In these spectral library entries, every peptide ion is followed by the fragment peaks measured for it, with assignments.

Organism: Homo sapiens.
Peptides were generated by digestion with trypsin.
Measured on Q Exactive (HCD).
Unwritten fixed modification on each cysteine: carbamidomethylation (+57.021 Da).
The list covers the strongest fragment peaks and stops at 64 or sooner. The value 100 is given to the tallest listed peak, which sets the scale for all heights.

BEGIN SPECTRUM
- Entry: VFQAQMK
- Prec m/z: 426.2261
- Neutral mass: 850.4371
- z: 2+
|M/Z|Rel. Int.|Ion|
|-----|-----|-----|
|752.375|46|y6|
|735.349|2|y6-NH3|
|717.336|3||
|605.306|42|y5|
|588.280|40|y5-NH3|
|587.296|18||
|570.272|1||
|569.287|1||
|530.271|2||
|477.248|37|y4|
|475.229|5|internal FQAQ|
|459.201|5|internal QAQM|
|441.191|3||
|406.212|9|y3|
|389.184|11|y3-NH3|
|388.201|9|y3-H2O|
|376.691|3|y6^2+|
|376.240|2||
|375.203|2|b3|
|368.178|4|y6-NH3^2+|
|366.178|2||
|364.197|2||
|349.151|2||
|347.171|5|internal FQA|
|331.143|3|internal AQM|
|328.161|15|internal QAQ|
|311.135|17||
|310.151|6||
|294.152|3||
|278.153|17|y2|
|276.134|13|internal FQ|
|274.187|2||
|260.143|3|y2-H2O|
|260.107|2|internal QM|
|259.108|2||
|247.144|9|b2|
|242.096|1||
|219.149|62|a2|
|207.928|1||
|200.103|12|internal QA|
|183.076|3||
|182.092|2||
|182.045|2||
|175.119|1||
|172.108|1|internal QA-CO|
|165.102|7||
|155.081|1||
|147.113|13|y1|
|136.076|7||
|130.086|6|y1-NH3|
|129.102|14|y1-H2O|
|129.066|2||
|120.081|100|immonium F|
|110.071|2||
|104.053|2|immonium M|
|102.055|1||
|101.071|15|immonium Q|
END SPECTRUM
Confidence: 99%

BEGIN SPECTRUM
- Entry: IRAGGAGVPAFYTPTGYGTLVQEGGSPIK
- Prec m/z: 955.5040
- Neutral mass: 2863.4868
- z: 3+
|M/Z|Rel. Int.|Ion|
|-----|-----|-----|
|1705.887|11||
|1604.834|92|y16 isotope|
|1603.832|58|y16|
|1586.819|11||
|1507.783|14|y15 isotope|
|1506.781|11|y15|
|1464.741|21||
|1406.736|26|y14 isotope|
|1405.731|23|y14|
|1377.708|22||
|1349.711|17|y13 isotope|
|1348.712|14|y13|
|1264.622|70||
|1263.626|53||
|1262.672|67|b13 isotope|
|1261.667|62|b13|
|1244.659|20|b13-H2O isotope|
|1243.660|18|b13-H2O|
|1233.673|30|a13|
|1217.646|17||
|1185.646|56|y12|
|1177.589|20||
|1176.589|14||
|1160.622|31|b12|
|1132.629|20|a12|
|1128.627|17|y11|
|1078.522|48||
|1077.519|37||
|1027.578|24|y10|
|1021.540|18||
|997.556|58|b11|
|969.564|14|a11|
|964.435|32||
|914.492|44|y9|
|853.440|12||
|850.489|49|b10|
|815.425|39|y8|
|802.920|44|y16^2+ isotope|
|802.415|27|y16^2+|
|801.371|29||
|798.396|21|y8-NH3|
|793.414|12|y16-H2O^2+|
|687.366|21|y7|
|682.398|100|b8|
|654.403|35|a8|
|631.838|11||
|629.332|11||
|580.275|12|internal PAFYT|
|558.324|28|y6|
|419.193|13|internal PTGY|
|401.181|17||
|391.198|12||
|357.249|23|y3|
|316.165|21|internal PAF|
|272.172|15||
|266.113|11||
|238.118|14||
|233.128|12||
|199.107|12|internal TP|
|169.097|22|internal PA|
|147.113|16|y1|
|136.076|59|immonium Y|
|129.102|15|y1-H2O|
|120.081|48|immonium F|
END SPECTRUM
Confidence: 99%

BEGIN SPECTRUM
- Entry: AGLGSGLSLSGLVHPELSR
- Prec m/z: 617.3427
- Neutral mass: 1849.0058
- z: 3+
|M/Z|Rel. Int.|Ion|
|-----|-----|-----|
|1294.710|17|y12|
|1207.679|12|y11|
|1094.593|55|y10|
|1077.573|3|y10-NH3|
|1007.561|37|y9|
|950.542|9|y8|
|864.498|4||
|837.456|36|y7|
|804.937|21|y16^2+|
|795.931|7|y16-H2O^2+|
|776.427|11|y15^2+|
|738.388|63|y6|
|732.911|14|y14^2+|
|704.400|8|y13^2+|
|694.386|5||
|647.858|46|y12^2+|
|638.852|4|y12-H2O^2+|
|611.675|4||
|604.342|17|y11^2+|
|601.329|100|y5|
|584.303|5|y5-NH3|
|547.800|29|y10^2+|
|538.298|5|b7-H2O|
|504.283|12||
|497.272|5||
|494.270|4||
|458.259|5||
|440.250|7||
|430.265|4||
|425.214|6|b6-H2O|
|419.231|3|y7^2+|
|412.254|3||
|384.187|5||
|375.235|6|y3|
|369.698|13|y6^2+|
|368.192|5|b5-H2O|
|358.207|4|y3-NH3|
|345.176|5|internal SGLS|
|327.166|10||
|315.166|6|internal GLGS|
|299.171|6|b4|
|287.171|7||
|271.176|5|a4|
|270.144|4||
|262.151|4|y2|
|258.145|16|internal LGS|
|255.108|3||
|244.165|3||
|242.150|8|b3|
|240.134|7|internal LGS-H2O|
|228.134|7|internal GLG|
|213.123|4||
|201.123|8|internal LS|
|197.128|6||
|184.071|5||
|175.119|7|y1|
|173.128|10|internal LS-CO|
|171.113|14|internal GL|
|145.061|4|internal GS|
|143.118|18|internal GL-CO|
|129.102|7||
|129.066|4|b2|
|120.081|10||
|110.071|19|immonium H|
END SPECTRUM
Confidence: 99%

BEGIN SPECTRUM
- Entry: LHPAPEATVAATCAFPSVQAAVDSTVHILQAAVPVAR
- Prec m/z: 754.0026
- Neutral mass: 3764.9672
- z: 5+
|M/Z|Rel. Int.|Ion|
|-----|-----|-----|
|1174.704|23|y11|
|1135.610|8||
|1115.120|40|y22^2+|
|1058.562|13|b11|
|1037.644|17|y10|
|987.525|16|b10|
|973.543|15|y19^2+|
|965.033|13|y19-NH3^2+|
|924.562|43|y9|
|916.487|17|b9|
|909.518|30|y18^2+|
|898.479|6|b9-H2O|
|894.468|7||
|873.995|32|y17^2+|
|843.407|8||
|838.478|30|y16^2+|
|817.419|31|b8|
|811.477|25|y8|
|799.409|34|b8-H2O|
|793.107|8||
|788.943|31|y15^2+|
|760.370|14|b15-H2O^2+|
|743.748|14|y22^3+|
|731.430|14|y14^2+|
|716.371|12|b7|
|686.836|10|b14-H2O^2+|
|683.419|25|y7|
|612.382|21|y6|
|605.813|7||
|587.856|13|y11^2+|
|580.310|7|b12^2+|
|554.293|7|internal PSVQAA|
|549.266|7||
|541.345|24|y5|
|529.785|13|b11^2+|
|494.266|34|b10^2+|
|483.256|9|internal PSVQA|
|480.191|6|internal TCAF|
|458.747|19|b9^2+|
|449.742|42|b9-H2O^2+|
|442.277|100|y4|
|419.240|9|b4|
|412.219|19|internal PSVQ|
|409.213|15|b8^2+|
|400.208|25|b8-H2O^2+|
|379.143|14|internal CAF|
|333.122|19|internal ATC|
|266.150|10|internal PAP|
|262.086|7|internal TC|
|251.150|56|b2|
|242.113|8||
|234.124|12||
|232.075|12|internal CA|
|223.155|7|a2|
|221.642|10|y4^2+|
|185.092|9|internal PS|
|175.119|10|y1|
|167.081|8|internal PS-H2O|
|166.061|9||
|136.076|7||
|133.043|7|immonium C(cam)|
|120.081|20|immonium F|
|110.071|13|immonium H|
|101.071|10|immonium Q|
END SPECTRUM
Confidence: 99%

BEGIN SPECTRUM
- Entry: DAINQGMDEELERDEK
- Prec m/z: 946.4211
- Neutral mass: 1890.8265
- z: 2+
|M/Z|Rel. Int.|Ion|
|-----|-----|-----|
|1745.729|6|b15|
|1616.684|25|b14|
|1603.659|6||
|1592.683|40|y13|
|1575.659|13|y13-NH3|
|1557.647|5||
|1501.657|6|b13|
|1478.641|18|y12|
|1461.617|21|y12-NH3|
|1460.632|6|y12-H2O|
|1350.582|100|y11|
|1332.568|11|y11-H2O|
|1317.539|5||
|1293.562|22|y10|
|1222.486|7||
|1204.477|6||
|1162.520|40|y9|
|1144.511|6|y9-H2O|
|1047.493|40|y8|
|1029.484|8|y8-H2O|
|937.907|39|p-NH3^2+|
|937.413|12|p-H2O^2+|
|928.902|5||
|918.452|17|y7|
|894.392|4||
|888.905|20|y15^2+|
|853.387|25|y14^2+|
|844.874|7|y14-NH3^2+|
|796.845|56|y13^2+|
|789.409|19|y6|
|788.332|16|y13-NH3^2+|
|779.326|14||
|739.823|12|y12^2+|
|731.311|18|y12-NH3^2+|
|730.818|6|y12-H2O^2+|
|676.327|14|y5|
|675.794|7|y11^2+|
|599.278|7|b6|
|582.251|6|b6-NH3|
|547.283|21|y4|
|546.197|5||
|542.256|11|b5|
|525.230|5|b5-NH3|
|431.224|7||
|414.198|14|b4|
|391.182|6|y3|
|356.192|5|internal INQ|
|300.155|31|b3|
|300.130|5|internal NQG|
|276.155|29|y2|
|272.160|8|a3|
|258.145|21|y2-H2O|
|243.109|17|internal NQ|
|228.134|12|internal IN|
|226.082|6||
|187.071|27|b2|
|159.076|9|a2|
|150.061|4||
|147.113|10|y1|
|132.077|8||
|130.086|5|y1-NH3|
|129.102|9|y1-H2O|
|105.211|5||
|105.155|7||
END SPECTRUM
Confidence: 99%